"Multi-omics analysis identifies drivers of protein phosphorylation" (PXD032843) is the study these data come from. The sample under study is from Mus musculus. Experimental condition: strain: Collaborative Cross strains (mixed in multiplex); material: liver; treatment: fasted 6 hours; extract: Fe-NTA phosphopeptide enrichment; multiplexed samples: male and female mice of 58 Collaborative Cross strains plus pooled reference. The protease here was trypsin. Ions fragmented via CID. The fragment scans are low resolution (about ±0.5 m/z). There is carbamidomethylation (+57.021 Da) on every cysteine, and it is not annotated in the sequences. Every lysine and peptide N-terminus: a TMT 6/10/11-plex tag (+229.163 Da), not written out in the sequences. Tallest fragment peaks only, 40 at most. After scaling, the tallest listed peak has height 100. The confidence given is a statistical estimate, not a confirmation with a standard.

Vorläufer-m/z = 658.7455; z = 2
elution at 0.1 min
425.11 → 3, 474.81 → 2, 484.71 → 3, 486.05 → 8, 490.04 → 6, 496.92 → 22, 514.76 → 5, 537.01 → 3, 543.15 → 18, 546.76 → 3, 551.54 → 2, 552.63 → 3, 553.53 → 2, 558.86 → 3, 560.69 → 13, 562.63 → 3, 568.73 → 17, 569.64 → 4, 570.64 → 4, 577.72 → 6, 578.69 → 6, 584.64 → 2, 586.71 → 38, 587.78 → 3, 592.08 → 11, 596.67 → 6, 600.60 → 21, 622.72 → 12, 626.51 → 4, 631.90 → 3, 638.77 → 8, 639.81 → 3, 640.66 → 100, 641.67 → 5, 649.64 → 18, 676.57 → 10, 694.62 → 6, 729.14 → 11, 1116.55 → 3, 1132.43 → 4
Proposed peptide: AGGAGGEGS(ph)DDD
Confidence: low
Precursor neutral mass: 1315.476 Da
Annotated peaks: 543.15 is b5 | 649.64 is precursor-H2O^2+ | 729.14 is b7 | 486.05 is b4 | 490.04 is y5-H3PO4